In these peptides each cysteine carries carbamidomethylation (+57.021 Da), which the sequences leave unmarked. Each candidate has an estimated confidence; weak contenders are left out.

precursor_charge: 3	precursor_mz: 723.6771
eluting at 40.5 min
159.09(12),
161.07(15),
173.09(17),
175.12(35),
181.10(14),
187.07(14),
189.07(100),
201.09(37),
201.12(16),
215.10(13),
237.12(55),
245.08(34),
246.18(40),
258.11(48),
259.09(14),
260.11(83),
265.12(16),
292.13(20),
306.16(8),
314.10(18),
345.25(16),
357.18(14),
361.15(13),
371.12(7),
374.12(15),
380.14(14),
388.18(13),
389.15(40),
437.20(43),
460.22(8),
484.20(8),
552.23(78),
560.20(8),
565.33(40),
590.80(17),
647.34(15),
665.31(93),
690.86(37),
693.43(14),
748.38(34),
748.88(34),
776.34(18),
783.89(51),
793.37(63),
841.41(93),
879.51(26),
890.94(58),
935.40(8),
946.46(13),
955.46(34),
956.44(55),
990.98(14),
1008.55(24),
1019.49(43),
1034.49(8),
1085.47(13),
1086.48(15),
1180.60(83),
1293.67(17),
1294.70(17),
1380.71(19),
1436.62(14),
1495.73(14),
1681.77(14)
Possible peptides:
  MGAEVDADSLGDEWKGYVVK (confident, 99%)
Mods: none; Monoisotopic mass: 2168.0096 Da; Precursor error: -0.1 ppm; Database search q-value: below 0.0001; Protein match: 40S ribosomal protein S6 (NEZAVI_LOCUS6575, A0A9P0MML2); Protein positions: 32-51; Protein's organism: Nezara viridula; Order not fixed by the main ion series: G11-D12, G16-Y17, V19-K20
What each peak is:
  189.07 b2+
  841.41 y15++
  1180.60 y10+
  260.11 b3+
  890.94 y16++
  783.89 y14++
  258.11 GAE internal
  1019.49 y19++
  246.18 y2+
  565.33 y5+
  389.15 b4+
  201.09 AE internal
  690.86 y12++
  748.88 y13++ isotope
  748.38 y13++
  245.08 DE internal
  955.46 y17++
  879.51 y7+
  1008.55 y8+
  1380.71 y12+
  590.80 y10++
  1293.67 y11+
  173.09 AE-CO internal
  201.12 SL internal
  345.25 y3+
  161.07 a2+
  647.34 y11++
  990.98 y18++
  357.18 GAEV internal
  1495.73 y13+
  187.07 DA internal
  693.43 y6+
  946.46 y17-H2O++
  361.15 a4+
  215.10 VD internal
  159.09 imm W
Probably mixed in: TYDESIDEEEYQLDMMR, charge 3, m/z 722.97; its peaks: y1+ 175.12, b2+ 265.12, y2+ 306.16, b3+ 380.14, y3+ 437.20, y4+ 552.23, y5+ 665.31, y6+ 793.37, y7+ 956.44, y8+ 1085.47

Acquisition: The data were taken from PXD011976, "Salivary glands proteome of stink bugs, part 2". organism=Nezara viridula. Experimental condition: material: salivary glands; sex and stage: mature female; extract: soluble protein extract, trypsin digest. The protein sample was treated with trypsin for digestion. Measured on Q Exactive Plus.